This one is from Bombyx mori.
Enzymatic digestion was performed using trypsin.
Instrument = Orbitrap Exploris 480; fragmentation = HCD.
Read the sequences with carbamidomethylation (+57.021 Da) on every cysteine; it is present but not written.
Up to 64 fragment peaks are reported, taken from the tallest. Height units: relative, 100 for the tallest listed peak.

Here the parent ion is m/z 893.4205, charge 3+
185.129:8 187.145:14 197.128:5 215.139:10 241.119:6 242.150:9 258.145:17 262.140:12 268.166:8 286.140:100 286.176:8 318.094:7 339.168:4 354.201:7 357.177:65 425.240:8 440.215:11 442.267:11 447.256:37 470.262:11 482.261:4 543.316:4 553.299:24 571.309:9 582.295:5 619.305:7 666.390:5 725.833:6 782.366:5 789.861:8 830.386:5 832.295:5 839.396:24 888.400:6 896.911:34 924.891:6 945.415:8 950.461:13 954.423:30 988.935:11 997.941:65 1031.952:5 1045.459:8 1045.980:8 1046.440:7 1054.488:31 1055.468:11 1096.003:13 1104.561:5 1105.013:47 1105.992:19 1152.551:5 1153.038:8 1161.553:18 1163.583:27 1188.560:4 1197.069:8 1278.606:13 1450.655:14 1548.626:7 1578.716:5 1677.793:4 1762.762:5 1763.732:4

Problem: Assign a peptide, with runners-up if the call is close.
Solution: DGLALTLSN(+0.98)DVQGDDGRPAYGDGKDK
Assignment confidence: near certain, 99%

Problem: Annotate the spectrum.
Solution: int. LA = 185.129 | int. LT-CO = 187.145 | int. LT-H2O = 197.128 | int. LT = 215.139 | int. GLA = 242.150 | a3 = 258.145 | y2 = 262.140 | int. ALT-H2O = 268.166 | b3 = 286.140 | int. ALT = 286.176 | int. SN(+0.98)D = 318.094 | b4-H2O = 339.168 | b4 = 357.177 | a5 = 442.267 | y4 = 447.256 | b5 = 470.262 | a6 = 543.316 | b6-H2O = 553.299 | b6 = 571.309 | y11^2 = 582.295 | y6 = 619.305 | y14^2 = 725.833 | y7 = 782.366 | y15^2 = 789.861 | y16-H2O^2 = 830.386 | y16^2 = 839.396 | y17-NH3^2 = 888.400 | y17^2 = 896.911 | y18-H2O^2 = 945.415 | y9 = 950.461 | y18^2 = 954.423 | y19-H2O^2 = 988.935 | y19^2 = 997.941 | y20^2 = 1054.488 | y21-H2O^2 = 1096.003 | y21^2 = 1105.013 | y22-H2O^2 = 1152.551 | y22-NH3^2 = 1153.038 | y22^2 = 1161.553 | y11 = 1163.583 | y23-NH3^2 = 1188.560 | y23^2 = 1197.069 | y12 = 1278.606 | y14 = 1450.655 | y15 = 1578.716 | y16 = 1677.793

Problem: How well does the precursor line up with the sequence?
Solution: The error is -2.6 ppm, given a calculated m/z of 893.4229.